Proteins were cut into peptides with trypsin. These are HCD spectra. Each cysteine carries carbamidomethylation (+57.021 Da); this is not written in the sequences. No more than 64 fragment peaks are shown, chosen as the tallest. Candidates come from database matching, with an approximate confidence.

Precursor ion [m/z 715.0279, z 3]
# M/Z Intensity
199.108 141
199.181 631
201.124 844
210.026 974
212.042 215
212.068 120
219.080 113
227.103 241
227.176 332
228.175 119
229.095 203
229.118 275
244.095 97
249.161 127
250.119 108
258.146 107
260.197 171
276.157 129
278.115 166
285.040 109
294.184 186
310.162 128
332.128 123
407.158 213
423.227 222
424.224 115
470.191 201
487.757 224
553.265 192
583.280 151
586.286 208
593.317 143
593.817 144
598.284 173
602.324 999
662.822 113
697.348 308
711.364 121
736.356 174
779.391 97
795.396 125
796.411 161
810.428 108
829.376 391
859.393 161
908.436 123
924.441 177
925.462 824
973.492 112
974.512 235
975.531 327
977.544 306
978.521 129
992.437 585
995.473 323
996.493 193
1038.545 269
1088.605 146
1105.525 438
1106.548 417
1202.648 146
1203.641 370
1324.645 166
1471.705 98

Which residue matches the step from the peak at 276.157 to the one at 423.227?
The gap amounts to 147.070; the matching residue is phenylalanine (F) at residue mass 147.068.

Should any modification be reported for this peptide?
No, there is none to report.

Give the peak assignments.
276.157: y2 +EK, 423.227: y3 +F, 586.286: y4 +Y, 829.376: y6 +NE, 992.437: y7 +Y, 1105.525: y8 +L, 553.265: y8++, 908.436: y14++, 229.118: b2 +DI, 796.411: b7, 925.462: b8 +E, 1038.545: b9 +I, 779.391: b13++, 258.146: y2-H2O, 201.124: a2, 407.158: int(YNE), 470.191: int(PENE)

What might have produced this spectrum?
DIVKPENEILYNEYFEK
Match probability: 0.99